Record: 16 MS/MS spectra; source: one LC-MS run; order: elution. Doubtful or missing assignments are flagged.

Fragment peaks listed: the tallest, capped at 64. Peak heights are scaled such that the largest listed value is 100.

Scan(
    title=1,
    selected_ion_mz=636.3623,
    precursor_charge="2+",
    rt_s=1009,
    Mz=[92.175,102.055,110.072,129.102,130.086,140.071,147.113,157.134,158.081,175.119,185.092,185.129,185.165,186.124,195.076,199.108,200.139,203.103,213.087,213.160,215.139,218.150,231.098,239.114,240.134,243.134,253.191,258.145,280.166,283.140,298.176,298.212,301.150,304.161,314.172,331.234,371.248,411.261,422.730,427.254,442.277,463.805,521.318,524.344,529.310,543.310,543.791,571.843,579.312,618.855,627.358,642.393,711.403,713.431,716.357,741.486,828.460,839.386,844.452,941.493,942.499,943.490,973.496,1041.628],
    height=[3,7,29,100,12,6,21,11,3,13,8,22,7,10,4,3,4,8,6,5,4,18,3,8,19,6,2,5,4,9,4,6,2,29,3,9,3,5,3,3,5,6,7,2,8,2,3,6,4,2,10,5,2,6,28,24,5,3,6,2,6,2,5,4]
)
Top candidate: ETN[Deamidated]GKPTVILAK
Confidence: 99%
Modified residues: deamidation on N3
Protein match: Pyruvate dehydrogenase E1 component (aceE, B6ELF6)
Matched peaks:
mz,ion
147.113,y1
218.150,y2
331.234,y3
741.486,y7
371.248,y7++
463.805,y9++
1041.628,y10
521.318,y10++
571.843,y11++
231.098,b2
941.493,b9
129.102,y1-H2O
130.086,y1-NH3
200.139,y2-H2O
213.087,b2-H2O
102.055,a1
203.103,a2
627.358,prec-H2O++
280.166,int. PTV-H2O
298.176,int. PTV
298.212,int. ILA
301.150,int. N[Deamidated]GK
411.261,int. PTVI
524.344,int. PTVIL

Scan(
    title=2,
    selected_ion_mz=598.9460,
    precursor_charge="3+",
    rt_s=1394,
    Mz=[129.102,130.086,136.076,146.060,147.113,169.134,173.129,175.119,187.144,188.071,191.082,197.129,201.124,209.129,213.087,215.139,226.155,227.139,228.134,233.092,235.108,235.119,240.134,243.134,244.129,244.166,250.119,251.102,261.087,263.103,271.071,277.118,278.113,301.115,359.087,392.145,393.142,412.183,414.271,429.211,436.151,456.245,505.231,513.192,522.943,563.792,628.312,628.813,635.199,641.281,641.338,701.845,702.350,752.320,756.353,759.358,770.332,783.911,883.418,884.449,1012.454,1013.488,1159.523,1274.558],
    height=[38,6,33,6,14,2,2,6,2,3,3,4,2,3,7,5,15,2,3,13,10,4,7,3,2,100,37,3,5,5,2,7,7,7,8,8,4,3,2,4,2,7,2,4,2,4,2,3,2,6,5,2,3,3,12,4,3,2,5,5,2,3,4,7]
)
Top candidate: NYDFELEKN[Deamidated]GQPDPK
Confidence: 90%
Close rivals: NYDFELEKNGQ[Deamidated]PDPK (5%)
Modified residues: deamidation on N9
Protein match: Protein HflK (hflK, B6EMQ5)
Matched peaks for the first candidate:
mz,ion
147.113,y1
244.166,y2
456.245,y4
756.353,y7
884.449,y8
1013.488,y9
563.792,y10++
628.312,y11++
701.845,y12++
759.358,y13++
278.113,b2
393.142,b3
129.102,y1-H2O
130.086,y1-NH3
226.155,y2-H2O
227.139,y2-NH3
261.087,b2-NH3
250.119,a2
213.087,int. PD
215.139,int. EL-CO
235.108,int. DF-CO
243.134,int. EL
244.129,int. KN[Deamidated]
263.103,int. DF
277.118,int. FE
301.115,int. N[Deamidated]GQ
392.145,int. DFE
429.211,int. KN[Deamidated]GQ
505.231,int. DFEL
136.076,imm(Y)
628.813,y11++ 13C
702.350,y12++ 13C

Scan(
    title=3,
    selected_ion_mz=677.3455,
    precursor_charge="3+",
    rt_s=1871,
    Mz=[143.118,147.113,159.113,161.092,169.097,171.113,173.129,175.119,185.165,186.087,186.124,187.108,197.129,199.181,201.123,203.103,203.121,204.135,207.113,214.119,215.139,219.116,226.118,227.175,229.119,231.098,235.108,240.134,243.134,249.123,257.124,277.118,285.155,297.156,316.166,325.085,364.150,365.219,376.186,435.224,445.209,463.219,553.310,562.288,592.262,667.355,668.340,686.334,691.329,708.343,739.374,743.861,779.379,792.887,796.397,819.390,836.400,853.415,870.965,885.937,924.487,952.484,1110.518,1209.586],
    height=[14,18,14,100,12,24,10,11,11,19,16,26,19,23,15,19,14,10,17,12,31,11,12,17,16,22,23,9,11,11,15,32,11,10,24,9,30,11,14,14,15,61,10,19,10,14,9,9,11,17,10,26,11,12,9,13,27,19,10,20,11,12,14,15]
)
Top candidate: VSFEVEQGQKGPQ[Deamidated]AANVVAA
Confidence: 45%
Close rivals: VSFEVEQGQ[Deamidated]KGPQAANVVAA (45%); VSFEVEQ[Deamidated]GQKGPQAANVVAA (5%)
Protein match: Cold shock-like protein CspG (cspG, B6ESU0)
Matched peaks for the first candidate:
mz,ion
161.092,y2
187.108,b2
463.219,b4
562.288,b5
691.329,b6
819.390,b7
708.343,b13++
743.861,b14++
779.379,b15++
836.400,b16++
885.937,b17++
169.097,b2-H2O
316.166,b3-H2O
445.209,b4-H2O
159.113,a2
435.224,a4
257.124,int. AAN
285.155,int. ANV
364.150,int. SFE
376.186,int. FEV

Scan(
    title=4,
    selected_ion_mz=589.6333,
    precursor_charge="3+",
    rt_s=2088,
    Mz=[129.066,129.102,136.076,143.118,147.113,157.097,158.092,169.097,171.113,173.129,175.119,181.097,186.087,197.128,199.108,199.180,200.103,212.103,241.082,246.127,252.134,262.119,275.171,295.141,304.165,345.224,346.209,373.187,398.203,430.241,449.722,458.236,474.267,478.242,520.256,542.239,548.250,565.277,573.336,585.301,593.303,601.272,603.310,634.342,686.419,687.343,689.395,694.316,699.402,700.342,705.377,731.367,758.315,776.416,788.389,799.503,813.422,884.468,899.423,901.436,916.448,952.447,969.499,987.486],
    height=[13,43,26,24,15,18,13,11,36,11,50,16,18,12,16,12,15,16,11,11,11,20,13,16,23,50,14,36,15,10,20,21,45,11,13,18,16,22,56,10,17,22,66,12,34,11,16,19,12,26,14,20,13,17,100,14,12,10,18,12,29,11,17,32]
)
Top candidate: NPVAC[Carbamidomethyl]PLIDVTQPGER isolated at M+1
Confidence: 80%
Matched peaks:
mz,ion
175.119,y1
304.165,y2
181.097,y3++
458.236,y4
687.343,y6
901.436,y8
212.103,b2
542.239,b5
158.092,y1-NH3

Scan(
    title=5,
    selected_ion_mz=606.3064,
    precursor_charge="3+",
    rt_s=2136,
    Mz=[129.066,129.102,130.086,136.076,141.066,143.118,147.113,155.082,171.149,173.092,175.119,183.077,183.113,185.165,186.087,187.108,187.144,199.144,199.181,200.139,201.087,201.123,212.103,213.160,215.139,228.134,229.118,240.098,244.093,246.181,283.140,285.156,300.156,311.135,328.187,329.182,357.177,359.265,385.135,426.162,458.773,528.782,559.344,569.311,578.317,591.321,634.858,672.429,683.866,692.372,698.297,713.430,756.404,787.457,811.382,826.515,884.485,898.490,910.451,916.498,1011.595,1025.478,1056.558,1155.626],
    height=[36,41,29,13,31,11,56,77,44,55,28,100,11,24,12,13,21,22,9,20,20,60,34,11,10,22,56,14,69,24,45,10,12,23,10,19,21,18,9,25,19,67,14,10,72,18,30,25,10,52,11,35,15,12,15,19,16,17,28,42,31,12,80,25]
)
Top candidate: no peptide assigned

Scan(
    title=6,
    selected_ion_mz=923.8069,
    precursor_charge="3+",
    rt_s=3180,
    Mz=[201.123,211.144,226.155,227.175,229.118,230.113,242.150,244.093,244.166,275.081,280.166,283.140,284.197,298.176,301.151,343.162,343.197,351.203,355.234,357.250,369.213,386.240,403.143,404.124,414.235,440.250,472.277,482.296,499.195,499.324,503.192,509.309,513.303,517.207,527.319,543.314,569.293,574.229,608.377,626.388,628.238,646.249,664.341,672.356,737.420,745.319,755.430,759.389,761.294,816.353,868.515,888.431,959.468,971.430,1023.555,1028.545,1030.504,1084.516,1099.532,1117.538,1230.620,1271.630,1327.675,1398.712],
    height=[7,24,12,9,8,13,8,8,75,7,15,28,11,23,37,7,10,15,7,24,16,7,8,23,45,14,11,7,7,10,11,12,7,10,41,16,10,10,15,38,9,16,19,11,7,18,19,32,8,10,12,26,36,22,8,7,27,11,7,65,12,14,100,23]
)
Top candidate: ATQLLVELC[Carbamidomethyl]GGEVAPISAAESEADLPK isolated at M+1
Confidence: 99%
Modified residues: carbamidomethylation on C9
Protein match: Phenylalanine--tRNA ligase beta subunit (pheT, B6EN07)
Matched peaks:
mz,ion
244.166,y2
357.250,y3
472.277,y4
543.314,y5
672.356,y6
759.389,y7
888.431,y8
959.468,y9
1030.504,y10
1117.538,y11
1230.620,y12
1327.675,y13
664.341,y13++
1398.712,y14
301.151,b3
414.235,b4
527.319,b5
626.388,b6
755.430,b7
868.515,b8
1028.545,b9
1271.630,b12
226.155,y2-H2O
1099.532,y11-H2O
283.140,b3-H2O
509.309,b5-H2O
608.377,b6-H2O
737.420,b7-H2O
386.240,a4
499.324,a5
201.123,int. IS
211.144,int. PI
227.175,int. LL
229.118,int. VE
230.113,int. TQ
242.150,int. QL
244.093,int. GGE
275.081,int. C[Carbamidomethyl]GG
280.166,int. PIS-H2O
298.176,int. PIS
343.162,int. GGEV
343.197,int. TQL
355.234,int. QLL
369.213,int. APIS
403.143,int. SEAD
404.124,int. C[Carbamidomethyl]GGE
440.250,int. PISAA
569.293,int. PISAAE

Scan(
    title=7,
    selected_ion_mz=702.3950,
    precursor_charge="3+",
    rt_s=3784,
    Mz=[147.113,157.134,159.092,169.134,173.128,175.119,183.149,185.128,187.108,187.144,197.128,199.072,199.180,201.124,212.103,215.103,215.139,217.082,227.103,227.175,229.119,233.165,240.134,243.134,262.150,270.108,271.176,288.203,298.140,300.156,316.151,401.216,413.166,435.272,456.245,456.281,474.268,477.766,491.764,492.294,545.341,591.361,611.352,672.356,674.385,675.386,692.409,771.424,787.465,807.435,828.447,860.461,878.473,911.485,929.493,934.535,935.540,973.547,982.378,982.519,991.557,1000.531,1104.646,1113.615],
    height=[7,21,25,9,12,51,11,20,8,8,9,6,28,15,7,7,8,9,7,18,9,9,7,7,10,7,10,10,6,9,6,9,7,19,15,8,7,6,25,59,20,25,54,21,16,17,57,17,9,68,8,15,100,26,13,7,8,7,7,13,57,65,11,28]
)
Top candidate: KIDVTDVGTAILADTVGFIR isolated at M+1
Confidence: 99%
Modified residues: none
Protein match: GTPase HflX (hflX, B6EMQ6)
Matched peaks:
mz,ion
175.119,y1
288.203,y2
435.272,y3
492.294,y4
591.361,y5
692.409,y6
807.435,y7
878.473,y8
991.557,y9
1104.646,y10
456.281,b4
672.356,b6
771.424,b7
828.447,b8
929.493,b9
1000.531,b10
1113.615,b11
271.176,y2-NH3
675.386,y6-NH3
860.461,y8-H2O
973.547,y9-H2O
911.485,b9-H2O
456.245,b9-H2O++
982.519,b10-H2O
491.764,b10-H2O++
157.134,int. AI-CO
173.128,int. VT-CO
185.128,int. AI
187.108,int. DV-CO
199.072,int. TD-H2O
199.180,int. IL-CO
201.124,int. VT
215.103,int. DV
217.082,int. TD
227.175,int. IL
229.119,int. ID
298.140,int. DVT-H2O
300.156,int. LAD
316.151,int. DVT

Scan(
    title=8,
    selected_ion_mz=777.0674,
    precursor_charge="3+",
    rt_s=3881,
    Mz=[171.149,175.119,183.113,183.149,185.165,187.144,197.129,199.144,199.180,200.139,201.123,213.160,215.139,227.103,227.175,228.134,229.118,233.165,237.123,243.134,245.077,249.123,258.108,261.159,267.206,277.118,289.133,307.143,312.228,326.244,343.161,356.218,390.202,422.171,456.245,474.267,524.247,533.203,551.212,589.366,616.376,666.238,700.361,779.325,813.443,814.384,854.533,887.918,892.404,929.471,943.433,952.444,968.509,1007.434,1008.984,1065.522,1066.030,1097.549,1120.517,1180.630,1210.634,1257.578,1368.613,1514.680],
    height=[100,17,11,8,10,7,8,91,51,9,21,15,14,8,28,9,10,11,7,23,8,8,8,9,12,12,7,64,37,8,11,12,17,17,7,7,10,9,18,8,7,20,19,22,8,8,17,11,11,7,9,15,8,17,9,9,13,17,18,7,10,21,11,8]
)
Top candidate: VVLIEFLEQHLDILDEDC[Carbamidomethyl]K isolated at M+1
Confidence: 99%
Modified residues: carbamidomethylation on C18
Protein match: Histidine--tRNA ligase (hisS, B6EGY8)
Matched peaks:
mz,ion
307.143,y2
422.171,y3
551.212,y4
666.238,y5
779.325,y6
892.404,y7
1007.434,y8
1120.517,y9
1257.578,y10
1514.680,y12
814.384,y13++
887.918,y14++
952.444,y15++
1008.984,y16++
1065.522,y17++
199.144,b2
312.228,b3
289.133,y2-H2O
533.203,y4-H2O
1368.613,y11-NH3
943.433,y15-H2O++
171.149,a2
185.165,int. VL-CO
199.180,int. LI-CO
201.123,int. LD-CO
213.160,int. VL
215.139,int. IE-CO
227.175,int. LI
229.118,int. LD
233.165,int. FL-CO
243.134,int. IE
245.077,int. DE
249.123,int. EF-CO
258.108,int. EQ
261.159,int. FL
277.118,int. EF
326.244,int. VLI
356.218,int. LIE
390.202,int. IEF
1066.030,y17++ 13C

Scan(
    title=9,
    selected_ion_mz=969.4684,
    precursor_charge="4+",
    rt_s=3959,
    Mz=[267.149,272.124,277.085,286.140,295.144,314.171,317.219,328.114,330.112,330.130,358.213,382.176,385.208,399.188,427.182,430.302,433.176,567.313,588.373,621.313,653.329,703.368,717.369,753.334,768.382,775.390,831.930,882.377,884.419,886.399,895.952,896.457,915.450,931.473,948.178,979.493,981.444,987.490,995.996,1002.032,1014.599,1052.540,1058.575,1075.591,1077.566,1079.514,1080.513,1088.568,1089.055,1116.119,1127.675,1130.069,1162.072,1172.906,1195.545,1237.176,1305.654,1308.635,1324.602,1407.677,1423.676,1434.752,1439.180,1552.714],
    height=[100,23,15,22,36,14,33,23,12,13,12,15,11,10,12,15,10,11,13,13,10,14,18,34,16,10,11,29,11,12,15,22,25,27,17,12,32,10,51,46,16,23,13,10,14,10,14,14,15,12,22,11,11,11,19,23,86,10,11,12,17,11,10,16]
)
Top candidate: FFSSEGTKLPDDVEM[Oxidation]AIEAELDKPMTC[Carbamidomethyl]VESALLGK isolated at M+1
Confidence: 99%
Modified residues: oxidation on M15 and carbamidomethylation on C27
Protein match: Phosphoglucosamine mutase (glmM, B6END8)
Matched peaks:
mz,ion
317.219,y3
430.302,y4
588.373,y6
1077.566,y10
1305.654,y12
653.329,y12++
717.369,y13++
895.952,y16++
931.473,y17++
621.313,y17+++
995.996,y18++
1052.540,y19++
1439.180,y26++
295.144,b2
382.176,b3
884.419,b8
1324.602,b12
1423.676,b13
1552.714,b14
987.490,y18-NH3++
979.493,b9-H2O
267.149,a2
277.085,int. EM[Oxidation]
314.171,int. AIE
328.114,int. PDD
330.130,int. DDV
385.208,int. AIEA
427.182,int. PDDV
896.457,y16++ 13C

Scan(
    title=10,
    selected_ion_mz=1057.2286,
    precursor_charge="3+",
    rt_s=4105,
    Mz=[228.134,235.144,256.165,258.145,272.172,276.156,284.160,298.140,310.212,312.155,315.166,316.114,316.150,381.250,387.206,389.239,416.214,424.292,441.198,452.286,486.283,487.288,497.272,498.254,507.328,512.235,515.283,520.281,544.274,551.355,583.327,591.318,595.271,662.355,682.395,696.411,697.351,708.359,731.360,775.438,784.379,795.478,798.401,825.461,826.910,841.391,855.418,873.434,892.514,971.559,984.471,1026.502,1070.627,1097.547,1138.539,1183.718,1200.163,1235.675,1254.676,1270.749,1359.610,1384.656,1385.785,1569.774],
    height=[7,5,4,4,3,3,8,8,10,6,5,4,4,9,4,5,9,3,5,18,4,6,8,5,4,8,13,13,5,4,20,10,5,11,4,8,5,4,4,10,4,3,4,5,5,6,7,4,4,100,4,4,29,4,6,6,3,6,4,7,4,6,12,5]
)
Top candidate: TSINVTDAAGKPVDEATLDSLVPVLAAMIEK isolated at M+1
Confidence: 99%
Modified residues: none
Protein match: Outer membrane protein assembly factor BamC (bamC, B6EJT1)
Matched peaks:
mz,ion
276.156,y2
389.239,y3
520.281,y4
591.318,y5
662.355,y6
775.438,y7
971.559,y9
486.283,y9++
1070.627,y10
1183.718,y11
1270.749,y12
1385.785,y13
416.214,b4
515.283,b5
731.360,b7
873.434,b9
1254.676,b13
1569.774,b16
258.145,y2-H2O
284.160,b3-H2O
497.272,b5-H2O
498.254,b5-NH3
784.379,b8-H2O
855.418,b9-H2O
826.910,b17-H2O++
487.288,a5
228.134,int. IN
256.165,int. LAA
298.140,int. VTD-H2O
310.212,int. LVP
312.155,int. PVD
315.166,int. SIN
316.114,int. DEA
316.150,int. VTD
381.250,int. PVLA
387.206,int. LAAM
441.198,int. PVDE
452.286,int. PVLAA
512.235,int. PVDEA
583.327,int. PVLAAM

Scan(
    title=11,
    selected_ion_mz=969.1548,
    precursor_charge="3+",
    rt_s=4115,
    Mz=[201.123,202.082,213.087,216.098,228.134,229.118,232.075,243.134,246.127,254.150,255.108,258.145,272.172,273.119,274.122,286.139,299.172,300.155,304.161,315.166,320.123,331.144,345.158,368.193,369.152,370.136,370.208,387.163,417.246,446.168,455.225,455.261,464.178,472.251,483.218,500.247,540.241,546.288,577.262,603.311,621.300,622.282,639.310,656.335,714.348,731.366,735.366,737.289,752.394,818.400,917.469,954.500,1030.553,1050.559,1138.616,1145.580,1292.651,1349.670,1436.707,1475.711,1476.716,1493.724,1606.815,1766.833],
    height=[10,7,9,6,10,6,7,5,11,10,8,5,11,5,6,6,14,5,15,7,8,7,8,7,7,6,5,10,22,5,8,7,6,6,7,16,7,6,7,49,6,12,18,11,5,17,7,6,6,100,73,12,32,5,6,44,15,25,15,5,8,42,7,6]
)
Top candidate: ANSNIGVLNALAC[Carbamidomethyl]LGSGFDIVSQGELER isolated at M+1
Confidence: 98%
Modified residues: carbamidomethylation on C13
Protein match: Diaminopimelate decarboxylase (lysA, B6EP84)
Matched peaks:
mz,ion
304.161,y2
417.246,y3
546.288,y4
603.311,y5
731.366,y6
818.400,y7
917.469,y8
1030.553,y9
1145.580,y10
1292.651,y11
1349.670,y12
1436.707,y13
1493.724,y14
1606.815,y15
1766.833,y16
273.119,b3
387.163,b4
500.247,b5
656.335,b7
954.500,b10
1138.616,b12
714.348,y6-NH3
1475.711,y14-H2O
255.108,b3-H2O
369.152,b4-H2O
370.136,b4-NH3
483.218,b5-NH3
540.241,b6-NH3
639.310,b7-NH3
752.394,b8-NH3
1050.559,b11-NH3
472.251,a5
201.123,int. DI-CO
202.082,int. NS
216.098,int. SQ
228.134,int. NI
229.118,int. DI
232.075,int. AC[Carbamidomethyl]
243.134,int. EL
246.127,int. C[Carbamidomethyl]L-CO
258.145,int. LGS
274.122,int. C[Carbamidomethyl]L
299.172,int. LNA
300.155,int. GEL
315.166,int. SNI
320.123,int. GFD
331.144,int. C[Carbamidomethyl]LG
345.158,int. LAC[Carbamidomethyl]
370.208,int. NALA
1476.716,y14-H2O 13C

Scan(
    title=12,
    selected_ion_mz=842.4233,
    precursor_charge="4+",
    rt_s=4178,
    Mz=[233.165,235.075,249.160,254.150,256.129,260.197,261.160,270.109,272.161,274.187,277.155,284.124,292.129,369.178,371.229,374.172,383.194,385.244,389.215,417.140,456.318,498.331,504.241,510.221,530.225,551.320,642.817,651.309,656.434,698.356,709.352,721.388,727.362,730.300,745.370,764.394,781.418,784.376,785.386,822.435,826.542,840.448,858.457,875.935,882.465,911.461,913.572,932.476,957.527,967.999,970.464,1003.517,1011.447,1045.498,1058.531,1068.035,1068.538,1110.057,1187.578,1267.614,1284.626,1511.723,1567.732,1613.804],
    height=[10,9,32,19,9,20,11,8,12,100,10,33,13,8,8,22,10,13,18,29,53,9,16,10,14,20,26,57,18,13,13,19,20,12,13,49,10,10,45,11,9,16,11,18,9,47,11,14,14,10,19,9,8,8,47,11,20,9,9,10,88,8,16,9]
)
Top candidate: DDWLEALKDIDTVVHLAAETGTGQSM[Oxidation]YQIK isolated at M+3
Confidence: 90%
Modified residues: oxidation on M26
Protein match: NAD dependent epimerase/dehydratase (VSAL_I3029, B6EHD6)
Matched peaks:
mz,ion
260.197,y2
551.320,y4
698.356,y5
785.386,y6
970.464,y8
417.140,b3
530.225,b4
730.300,b6
1613.804,b14
875.935,b15++
932.476,b16++
967.999,b17++
1003.517,b18++
1068.035,b19++
371.229,y3-NH3
721.388,y6-CH4SO
1068.538,b19++ 13C

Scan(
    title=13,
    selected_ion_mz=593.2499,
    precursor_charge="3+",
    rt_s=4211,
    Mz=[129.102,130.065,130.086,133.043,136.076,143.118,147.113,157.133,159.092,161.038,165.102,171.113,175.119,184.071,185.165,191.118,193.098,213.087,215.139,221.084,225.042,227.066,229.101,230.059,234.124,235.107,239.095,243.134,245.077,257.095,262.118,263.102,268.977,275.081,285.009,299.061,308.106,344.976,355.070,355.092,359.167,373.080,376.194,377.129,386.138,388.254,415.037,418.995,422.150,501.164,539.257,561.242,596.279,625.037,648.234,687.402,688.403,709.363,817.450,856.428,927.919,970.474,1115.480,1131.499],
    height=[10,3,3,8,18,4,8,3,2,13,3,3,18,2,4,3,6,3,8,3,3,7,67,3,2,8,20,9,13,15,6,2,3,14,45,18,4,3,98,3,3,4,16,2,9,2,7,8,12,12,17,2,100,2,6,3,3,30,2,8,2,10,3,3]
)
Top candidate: C[Pyro-carbamidomethyl]IEDFC[Carbamidomethyl]NFLGYSNR
Confidence: 75%
Matched peaks:
mz,ion
175.119,y1
376.194,y3
539.257,y4
596.279,y5
709.363,y6
856.428,y7
970.474,y8
257.095,b2
386.138,b3
501.164,b4
648.234,b5
359.167,y3-NH3
229.101,a2
143.118,int. LG-CO
171.113,int. LG
215.139,int. IE-CO
227.066,int. ED-H2O
234.124,int. NF-CO
235.107,int. DF-CO
243.134,int. IE
245.077,int. ED
262.118,int. NF
263.102,int. DF
275.081,int. C[Carbamidomethyl]N
308.106,int. FC[Carbamidomethyl]
422.150,int. FC[Carbamidomethyl]N
133.043,imm(C(cam))
136.076,imm(Y)

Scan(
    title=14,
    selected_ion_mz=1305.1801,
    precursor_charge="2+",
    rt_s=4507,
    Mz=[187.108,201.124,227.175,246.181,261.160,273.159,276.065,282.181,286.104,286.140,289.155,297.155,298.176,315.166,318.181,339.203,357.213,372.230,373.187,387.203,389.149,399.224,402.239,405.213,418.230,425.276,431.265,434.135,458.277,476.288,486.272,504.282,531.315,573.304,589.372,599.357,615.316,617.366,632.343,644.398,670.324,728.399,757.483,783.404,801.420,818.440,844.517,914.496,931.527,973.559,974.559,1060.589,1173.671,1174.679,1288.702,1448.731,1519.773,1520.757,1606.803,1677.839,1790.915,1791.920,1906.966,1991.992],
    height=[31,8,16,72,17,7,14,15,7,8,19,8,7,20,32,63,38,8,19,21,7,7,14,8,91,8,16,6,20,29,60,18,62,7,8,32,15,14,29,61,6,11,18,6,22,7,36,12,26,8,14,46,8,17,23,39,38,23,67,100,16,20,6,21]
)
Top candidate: SVLGFLSNIASAC[Carbamidomethyl]DISESILLGDVK isolated at M+1
Confidence: 99%
Modified residues: carbamidomethylation on C13
Protein match: Glucose-1-phosphate adenylyltransferase (glgC, B6EQL6)
Matched peaks:
mz,ion
246.181,y2
418.230,y4
531.315,y5
644.398,y6
757.483,y7
844.517,y8
973.559,y9
1060.589,y10
1173.671,y11
1288.702,y12
1448.731,y13
1519.773,y14
1606.803,y15
1677.839,y16
1790.915,y17
1991.992,y19
187.108,b2
357.213,b4
504.282,b5
617.366,b6
818.440,b8
931.527,b9
282.181,b3-H2O
339.203,b4-H2O
486.272,b5-H2O
599.357,b6-H2O
801.420,b8-NH3
914.496,b9-NH3
476.288,a5
589.372,a6
201.124,int. LS
227.175,int. IL
261.160,int. FL
276.065,int. C[Carbamidomethyl]D
286.140,int. LGD
297.155,int. LSN-H2O
315.166,int. LSN
318.181,int. LGF
389.149,int. C[Carbamidomethyl]DI
399.224,int. LLGD
405.213,int. GFLS
431.265,int. LGFL
434.135,int. SAC[Carbamidomethyl]D
974.559,y9 13C
1174.679,y11 13C
1791.920,y17 13C

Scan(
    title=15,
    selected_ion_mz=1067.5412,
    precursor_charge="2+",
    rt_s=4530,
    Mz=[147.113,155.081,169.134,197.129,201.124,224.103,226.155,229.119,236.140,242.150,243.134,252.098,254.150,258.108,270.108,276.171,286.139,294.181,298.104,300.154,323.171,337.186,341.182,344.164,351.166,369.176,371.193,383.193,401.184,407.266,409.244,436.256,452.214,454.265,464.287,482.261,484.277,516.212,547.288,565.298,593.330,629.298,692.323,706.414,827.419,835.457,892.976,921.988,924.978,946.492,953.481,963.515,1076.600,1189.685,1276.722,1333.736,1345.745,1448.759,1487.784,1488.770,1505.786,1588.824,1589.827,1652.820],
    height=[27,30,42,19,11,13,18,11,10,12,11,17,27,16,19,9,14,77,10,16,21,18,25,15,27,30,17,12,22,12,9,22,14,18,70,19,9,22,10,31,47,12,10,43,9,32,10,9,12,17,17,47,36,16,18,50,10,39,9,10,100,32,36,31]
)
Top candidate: LDGPVM[Oxidation]GN[Deamidated]GSIIQELEGLFK
Confidence: 98%
Modified residues: oxidation on M6 and deamidation on N8
Protein match: Pyruvate dehydrogenase E1 component (aceE, B6ELF6)
Matched peaks:
mz,ion
147.113,y1
294.181,y2
407.266,y3
464.287,y4
593.330,y5
706.414,y6
835.457,y7
963.515,y8
1076.600,y9
1189.685,y10
1276.722,y11
1333.736,y12
1448.759,y13
1505.786,y14
1652.820,y15
924.978,y17++
953.481,y18++
229.119,b2
286.139,b3
383.193,b4
482.261,b5
629.298,b6
276.171,y2-H2O
946.492,y8-NH3
1487.784,y14-H2O
1488.770,y14-NH3
1588.824,y15-CH4SO
892.976,y17-CH4SO++
565.298,b6-CH4SO
201.124,a2
454.265,a5
155.081,int. GP
169.134,int. PV-CO
197.129,int. PV
242.150,int. IQ
243.134,int. EL
254.150,int. GPV
258.108,int. QE
270.108,int. DGP
300.154,int. LEG
344.164,int. PVM[Oxidation]
369.176,int. DGPV
371.193,int. IQE
401.184,int. GPVM[Oxidation]
484.277,int. IIQE
516.212,int. PVM[Oxidation]GN[Deamidated]
1589.827,y15-CH4SO 13C

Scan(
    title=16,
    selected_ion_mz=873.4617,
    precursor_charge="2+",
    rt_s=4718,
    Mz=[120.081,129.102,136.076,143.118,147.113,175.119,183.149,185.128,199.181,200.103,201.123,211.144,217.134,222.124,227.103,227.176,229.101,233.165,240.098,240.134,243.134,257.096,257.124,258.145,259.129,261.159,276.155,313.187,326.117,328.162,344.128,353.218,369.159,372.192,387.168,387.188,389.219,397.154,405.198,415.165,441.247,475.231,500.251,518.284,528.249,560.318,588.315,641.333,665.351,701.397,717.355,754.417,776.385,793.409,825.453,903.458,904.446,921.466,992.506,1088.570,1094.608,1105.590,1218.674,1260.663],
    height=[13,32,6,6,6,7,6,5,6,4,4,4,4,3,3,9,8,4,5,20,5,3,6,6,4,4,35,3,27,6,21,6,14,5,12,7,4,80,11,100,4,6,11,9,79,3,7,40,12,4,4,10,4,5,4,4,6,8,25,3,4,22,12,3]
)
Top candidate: C[Pyro-carbamidomethyl]ISALLLAQQFLEKE
Confidence: 75%
Matched peaks:
mz,ion
276.155,y2
405.198,y3
518.284,y4
665.351,y5
793.409,y6
921.466,y7
992.506,y8
1105.590,y9
1218.674,y10
257.096,b2
344.128,b3
415.165,b4
528.249,b5
641.333,b6
754.417,b7
825.453,b8
258.145,y2-H2O
259.129,y2-NH3
387.188,y3-H2O
776.385,y6-NH3
903.458,y7-H2O
904.446,y7-NH3
1088.570,y9-NH3
326.117,b3-H2O
397.154,b4-H2O
229.101,a2
387.168,a4
500.251,a5
185.128,int. AL
199.181,int. LL-CO
200.103,int. AQ
201.123,int. IS
227.176,int. LL
233.165,int. FL-CO
243.134,int. LE
257.124,int. QQ
261.159,int. FL
313.187,int. LAQ
328.162,int. AQQ
389.219,int. QFL
441.247,int. LAQQ
475.231,int. AQQF
120.081,imm(F)

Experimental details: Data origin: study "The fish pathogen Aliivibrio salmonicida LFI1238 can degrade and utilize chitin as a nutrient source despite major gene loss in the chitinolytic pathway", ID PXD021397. The sample comes from Aliivibrio salmonicida LFI1238. Conditions of this sample: strain: LFI1238; medium: minimal medium with 1% beta-chitin as sole carbon source; time: mid-exponential phase. The proteins were cleaved with trypsin. Acquisition details: instrument Q Exactive, fragmentation HCD.